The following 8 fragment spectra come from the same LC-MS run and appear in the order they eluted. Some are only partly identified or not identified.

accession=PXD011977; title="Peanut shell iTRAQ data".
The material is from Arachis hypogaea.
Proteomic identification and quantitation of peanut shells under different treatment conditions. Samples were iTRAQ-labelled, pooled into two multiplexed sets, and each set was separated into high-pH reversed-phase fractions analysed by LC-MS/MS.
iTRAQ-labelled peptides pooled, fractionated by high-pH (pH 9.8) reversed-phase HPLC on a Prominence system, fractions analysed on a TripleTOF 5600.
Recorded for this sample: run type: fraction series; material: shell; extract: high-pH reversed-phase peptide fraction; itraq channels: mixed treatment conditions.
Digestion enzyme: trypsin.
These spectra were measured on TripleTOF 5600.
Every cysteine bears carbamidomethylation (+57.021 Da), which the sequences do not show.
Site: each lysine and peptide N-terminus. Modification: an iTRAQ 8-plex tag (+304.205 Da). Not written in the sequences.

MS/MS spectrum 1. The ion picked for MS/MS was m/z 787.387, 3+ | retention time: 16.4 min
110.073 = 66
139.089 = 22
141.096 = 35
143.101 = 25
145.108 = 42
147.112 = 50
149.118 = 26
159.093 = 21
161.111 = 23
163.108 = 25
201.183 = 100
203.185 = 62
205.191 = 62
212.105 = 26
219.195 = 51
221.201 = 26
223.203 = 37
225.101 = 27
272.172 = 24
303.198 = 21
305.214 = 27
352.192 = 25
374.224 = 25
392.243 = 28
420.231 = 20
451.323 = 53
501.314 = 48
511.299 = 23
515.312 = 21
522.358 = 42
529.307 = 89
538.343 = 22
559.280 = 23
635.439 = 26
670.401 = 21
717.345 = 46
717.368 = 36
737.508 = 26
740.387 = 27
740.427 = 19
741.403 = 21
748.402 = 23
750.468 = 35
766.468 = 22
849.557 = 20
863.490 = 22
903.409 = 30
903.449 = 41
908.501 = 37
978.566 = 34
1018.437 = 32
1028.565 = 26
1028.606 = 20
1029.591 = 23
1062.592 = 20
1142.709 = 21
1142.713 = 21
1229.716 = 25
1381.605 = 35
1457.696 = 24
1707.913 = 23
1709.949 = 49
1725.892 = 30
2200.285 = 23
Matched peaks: 272.17 (y2), 559.28 (y5), 717.35 (y7), 903.45 (y8), 1381.61 (y12), 392.24 (b1), 529.31 (b2), 740.39 (b5), 908.50 (b7), 1457.70 (b12), 511.30 (b2-H2O), 501.31 (a2), 212.11 (int PGG), 110.07 (immonium H), 159.09 (immonium W), 305.21 (tag ion)
Top hit: SHPGGPAASEFDWGTGETPR (confidence 90%)

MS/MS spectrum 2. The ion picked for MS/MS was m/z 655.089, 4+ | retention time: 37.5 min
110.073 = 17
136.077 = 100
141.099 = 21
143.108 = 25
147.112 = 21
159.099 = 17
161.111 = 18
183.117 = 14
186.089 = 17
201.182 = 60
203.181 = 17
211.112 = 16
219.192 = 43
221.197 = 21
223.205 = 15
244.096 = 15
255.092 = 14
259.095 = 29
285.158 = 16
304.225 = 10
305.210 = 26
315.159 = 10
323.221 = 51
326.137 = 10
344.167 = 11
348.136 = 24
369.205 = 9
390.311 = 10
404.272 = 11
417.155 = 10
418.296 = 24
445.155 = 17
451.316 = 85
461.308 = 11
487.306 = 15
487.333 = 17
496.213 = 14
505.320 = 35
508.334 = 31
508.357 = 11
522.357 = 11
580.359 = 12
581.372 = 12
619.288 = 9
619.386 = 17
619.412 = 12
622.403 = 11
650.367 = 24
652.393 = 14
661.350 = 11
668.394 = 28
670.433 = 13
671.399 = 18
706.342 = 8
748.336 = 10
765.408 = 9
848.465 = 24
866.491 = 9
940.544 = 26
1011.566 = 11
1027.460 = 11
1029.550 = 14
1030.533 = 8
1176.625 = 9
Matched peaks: 451.32 (y1), 508.33 (y2), 671.40 (y3), 418.30 (b1), 505.32 (b2), 668.39 (b3), 866.49 (b5), 1029.55 (b6), 1176.63 (b7), 487.31 (b2-H2O), 650.37 (b3-H2O), 848.47 (b5-H2O), 136.08 (immonium Y), 305.21 (tag ion)
Top hit: LSYPTYFVGQVGQDSYGK (confidence 99%)

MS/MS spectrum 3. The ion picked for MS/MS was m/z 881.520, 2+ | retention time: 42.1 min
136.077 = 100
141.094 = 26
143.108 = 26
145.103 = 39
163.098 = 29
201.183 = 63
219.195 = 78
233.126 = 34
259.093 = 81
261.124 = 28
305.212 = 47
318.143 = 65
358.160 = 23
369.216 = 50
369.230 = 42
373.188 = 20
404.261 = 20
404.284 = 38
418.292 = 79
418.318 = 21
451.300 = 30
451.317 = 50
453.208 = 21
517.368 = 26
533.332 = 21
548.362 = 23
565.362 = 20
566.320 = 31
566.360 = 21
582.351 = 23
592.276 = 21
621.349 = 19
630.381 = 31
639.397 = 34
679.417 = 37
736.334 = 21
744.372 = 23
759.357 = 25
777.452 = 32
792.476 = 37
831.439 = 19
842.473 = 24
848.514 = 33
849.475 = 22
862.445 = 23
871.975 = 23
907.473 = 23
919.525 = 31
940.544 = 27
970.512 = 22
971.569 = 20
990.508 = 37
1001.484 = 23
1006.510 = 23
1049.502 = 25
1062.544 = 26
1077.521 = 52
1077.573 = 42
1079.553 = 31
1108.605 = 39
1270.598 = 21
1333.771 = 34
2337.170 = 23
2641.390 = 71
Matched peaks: nothing assigned
Top hit: no confident match

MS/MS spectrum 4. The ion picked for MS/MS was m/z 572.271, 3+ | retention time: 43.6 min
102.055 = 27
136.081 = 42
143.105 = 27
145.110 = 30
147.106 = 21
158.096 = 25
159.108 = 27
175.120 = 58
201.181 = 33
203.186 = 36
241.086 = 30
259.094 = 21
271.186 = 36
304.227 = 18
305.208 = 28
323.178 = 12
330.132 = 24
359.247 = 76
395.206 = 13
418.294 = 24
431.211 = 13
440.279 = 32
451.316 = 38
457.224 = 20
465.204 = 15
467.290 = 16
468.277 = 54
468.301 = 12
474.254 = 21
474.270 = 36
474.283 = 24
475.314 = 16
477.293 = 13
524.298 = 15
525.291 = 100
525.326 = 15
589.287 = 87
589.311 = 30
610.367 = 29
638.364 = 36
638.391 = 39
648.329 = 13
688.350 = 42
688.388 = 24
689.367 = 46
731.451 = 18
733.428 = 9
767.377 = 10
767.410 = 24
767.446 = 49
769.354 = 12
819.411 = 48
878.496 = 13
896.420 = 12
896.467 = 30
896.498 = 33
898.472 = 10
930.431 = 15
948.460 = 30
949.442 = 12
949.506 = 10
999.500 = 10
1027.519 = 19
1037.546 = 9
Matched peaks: nothing assigned
Top hit: unidentified

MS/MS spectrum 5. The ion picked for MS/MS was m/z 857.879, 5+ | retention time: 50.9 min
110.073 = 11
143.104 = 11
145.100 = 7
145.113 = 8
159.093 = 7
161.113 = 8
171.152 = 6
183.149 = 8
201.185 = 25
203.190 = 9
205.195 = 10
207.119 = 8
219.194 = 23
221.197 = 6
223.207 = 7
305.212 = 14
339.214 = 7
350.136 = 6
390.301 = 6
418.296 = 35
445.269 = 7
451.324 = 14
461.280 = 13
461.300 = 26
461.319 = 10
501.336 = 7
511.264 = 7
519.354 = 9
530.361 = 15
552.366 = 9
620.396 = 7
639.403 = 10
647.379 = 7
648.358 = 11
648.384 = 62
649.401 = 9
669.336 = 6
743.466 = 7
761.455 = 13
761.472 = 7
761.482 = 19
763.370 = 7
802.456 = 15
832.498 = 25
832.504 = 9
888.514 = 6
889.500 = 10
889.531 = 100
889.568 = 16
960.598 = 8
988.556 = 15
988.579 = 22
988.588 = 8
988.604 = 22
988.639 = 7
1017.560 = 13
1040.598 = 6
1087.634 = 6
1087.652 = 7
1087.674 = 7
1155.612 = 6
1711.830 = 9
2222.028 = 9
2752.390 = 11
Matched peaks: 451.32 (y1), 552.37 (y2), 639.40 (y3), 802.46 (y4), 1017.56 (y6), 418.30 (b1), 519.35 (b2), 648.38 (b3), 761.47 (b4), 832.50 (b5), 889.53 (b6), 988.60 (b7), 1087.67 (b8), 501.34 (b2-H2O), 743.47 (b4-H2O), 390.30 (a1), 620.40 (a3), 960.60 (a7), 350.14 (int SFD), 530.36 (int PK), 110.07 (immonium H), 159.09 (immonium W), 305.21 (tag ion)
Top hit: ITEIAGVVVSFDPKPIQGDWNGAGAHTNYSTK (confidence 90%)

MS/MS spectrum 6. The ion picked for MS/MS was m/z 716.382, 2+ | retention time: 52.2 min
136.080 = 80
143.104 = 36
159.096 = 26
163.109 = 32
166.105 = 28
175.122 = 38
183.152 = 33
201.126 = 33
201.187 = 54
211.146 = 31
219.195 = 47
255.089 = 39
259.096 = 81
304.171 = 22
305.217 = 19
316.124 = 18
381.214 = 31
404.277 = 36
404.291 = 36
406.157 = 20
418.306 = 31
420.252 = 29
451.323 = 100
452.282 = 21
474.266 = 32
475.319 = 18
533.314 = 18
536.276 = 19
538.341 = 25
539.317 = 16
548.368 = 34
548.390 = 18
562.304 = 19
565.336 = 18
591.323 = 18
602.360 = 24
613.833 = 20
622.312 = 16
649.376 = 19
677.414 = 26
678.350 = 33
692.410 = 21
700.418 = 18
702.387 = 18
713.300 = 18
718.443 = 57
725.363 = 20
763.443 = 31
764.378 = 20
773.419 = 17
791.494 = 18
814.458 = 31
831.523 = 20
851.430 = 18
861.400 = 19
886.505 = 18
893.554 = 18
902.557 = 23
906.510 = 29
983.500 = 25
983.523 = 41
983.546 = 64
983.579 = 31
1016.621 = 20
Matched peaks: nothing assigned
Top hit: none found

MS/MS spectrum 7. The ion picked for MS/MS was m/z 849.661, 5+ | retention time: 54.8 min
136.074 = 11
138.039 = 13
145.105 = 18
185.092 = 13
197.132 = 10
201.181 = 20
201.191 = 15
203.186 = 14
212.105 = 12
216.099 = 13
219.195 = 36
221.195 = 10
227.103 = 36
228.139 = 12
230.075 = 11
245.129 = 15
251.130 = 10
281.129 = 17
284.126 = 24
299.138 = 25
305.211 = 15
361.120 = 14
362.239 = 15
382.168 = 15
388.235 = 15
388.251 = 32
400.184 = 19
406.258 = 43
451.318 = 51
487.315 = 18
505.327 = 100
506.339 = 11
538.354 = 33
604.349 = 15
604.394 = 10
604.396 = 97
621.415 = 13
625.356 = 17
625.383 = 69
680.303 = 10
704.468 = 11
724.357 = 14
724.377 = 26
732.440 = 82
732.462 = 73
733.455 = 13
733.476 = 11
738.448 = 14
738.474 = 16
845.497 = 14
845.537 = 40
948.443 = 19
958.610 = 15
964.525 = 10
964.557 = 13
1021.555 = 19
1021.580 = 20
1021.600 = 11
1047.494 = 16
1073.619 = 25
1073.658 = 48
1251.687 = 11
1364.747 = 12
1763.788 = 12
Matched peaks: 451.32 (y1), 538.35 (y2), 625.38 (y3), 738.47 (y4), 964.56 (y6), 1021.58 (y7), 1251.69 (y9), 1364.75 (y10), 406.26 (b1), 505.33 (b2), 604.40 (b3), 732.46 (b4), 845.54 (b5), 958.61 (b6), 1073.66 (b7), 487.32 (b2-H2O), 185.09 (int PS), 216.10 (int NT), 227.10 (int PE), 230.08 (int DN), 284.13 (int EGP), 361.12 (int MDN), 400.18 (int PSNT), 305.21 (tag ion)
Top hit: TVVQIIDPSNTPNSLGTTFMMDNVLTEGPELSSK (confidence 90%)

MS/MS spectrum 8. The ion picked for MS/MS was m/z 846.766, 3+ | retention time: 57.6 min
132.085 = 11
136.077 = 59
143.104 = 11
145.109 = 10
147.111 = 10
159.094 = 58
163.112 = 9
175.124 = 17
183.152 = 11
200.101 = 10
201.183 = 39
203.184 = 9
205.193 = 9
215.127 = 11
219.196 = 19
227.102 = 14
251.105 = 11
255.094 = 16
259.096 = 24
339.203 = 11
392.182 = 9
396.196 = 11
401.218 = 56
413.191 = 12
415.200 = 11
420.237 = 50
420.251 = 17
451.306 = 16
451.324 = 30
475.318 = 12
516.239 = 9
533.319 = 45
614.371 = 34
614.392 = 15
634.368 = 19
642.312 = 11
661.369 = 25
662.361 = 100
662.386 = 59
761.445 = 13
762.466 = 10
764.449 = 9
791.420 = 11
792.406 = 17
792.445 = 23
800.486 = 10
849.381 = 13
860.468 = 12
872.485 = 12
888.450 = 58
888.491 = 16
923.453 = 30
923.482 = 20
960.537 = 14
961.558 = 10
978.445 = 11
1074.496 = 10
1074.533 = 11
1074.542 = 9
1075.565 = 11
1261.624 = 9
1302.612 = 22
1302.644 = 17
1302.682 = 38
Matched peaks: 401.22 (y3), 516.24 (y4), 849.38 (y7), 475.32 (b2), 661.37 (b4), 923.45 (b6), 159.09 (immonium W)
Top hit: GLGEMMPLQLWETTMDPER (confidence 90%)